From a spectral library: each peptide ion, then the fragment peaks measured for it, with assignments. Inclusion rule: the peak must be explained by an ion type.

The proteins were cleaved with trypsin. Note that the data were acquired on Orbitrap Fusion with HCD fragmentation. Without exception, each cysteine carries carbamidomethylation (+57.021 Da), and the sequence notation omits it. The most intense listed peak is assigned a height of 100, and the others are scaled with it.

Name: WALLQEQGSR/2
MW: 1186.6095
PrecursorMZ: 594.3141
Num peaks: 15
159.0916 35 immonium W
175.1198 9 y1
199.1814 9 LL-CO internal
227.1761 8 LL internal
230.1293 45 a2
258.1239 100 b2
319.1726 15 y3
371.2089 44 b3
447.2279 21 y4
576.2729 34 y5
686.3316 6 y6-H2O
704.3343 68 y6
817.4213 68 y7
930.5043 79 y8
1001.5386 28 y9
Est. probability: 99%